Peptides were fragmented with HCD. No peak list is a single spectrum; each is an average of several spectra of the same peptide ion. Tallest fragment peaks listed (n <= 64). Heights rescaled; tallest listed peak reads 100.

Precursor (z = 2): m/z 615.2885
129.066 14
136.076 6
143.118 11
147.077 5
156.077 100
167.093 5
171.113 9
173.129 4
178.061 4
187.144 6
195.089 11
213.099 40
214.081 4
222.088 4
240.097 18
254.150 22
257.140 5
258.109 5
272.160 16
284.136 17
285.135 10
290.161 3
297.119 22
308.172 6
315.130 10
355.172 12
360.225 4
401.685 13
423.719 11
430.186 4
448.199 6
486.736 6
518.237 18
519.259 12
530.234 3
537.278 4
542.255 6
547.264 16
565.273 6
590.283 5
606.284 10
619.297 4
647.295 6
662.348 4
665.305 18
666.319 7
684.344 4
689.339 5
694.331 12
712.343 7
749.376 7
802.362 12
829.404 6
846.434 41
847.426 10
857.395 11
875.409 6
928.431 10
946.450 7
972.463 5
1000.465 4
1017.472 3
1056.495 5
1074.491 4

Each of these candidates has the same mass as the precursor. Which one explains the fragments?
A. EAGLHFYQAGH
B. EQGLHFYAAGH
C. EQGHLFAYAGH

B - EQGLHFYAAGH. Tally of matched b and y ions: 10 for A, 17 for B and 14 for C.

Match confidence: very high
Annotated peaks:
- y(1), 156.077
- y(2), 213.099
- b(3)-H2O, 297.119
- b(2)-H2O, 240.097
- y(5), 518.237
- y(6), 665.305
- y(3), 284.136
- b(5)-H2O, 547.264
- AG internal, 129.066
- y(7)^2, 401.685
- y(7), 802.362
- y(4), 355.172
- b(6)-H2O, 694.331
- GL-CO internal, 143.118
- y(2)-H2O, 195.089
- b(7)-H2O, 857.395
- HF internal, 285.135
- b(8)-H2O, 928.431
- p-H2O^2, 606.284
- b(3), 315.130
- GL internal, 171.113
- y(6)+i, 666.319
- b(6), 712.343
- b(8), 946.450
- b(5), 565.273
- GLH internal, 308.172
- HFY internal, 448.199
- y(9)^2, 486.736
- immonium Y, 136.076
- y(10)-NH3^2, 542.255
- b(7), 875.409
- b(10)-H2O, 1056.495
- y(9), 972.463
- HF-CO internal, 257.140
- b(2), 258.109
- a(5), 537.278
- a(6), 684.344
- b(9), 1017.472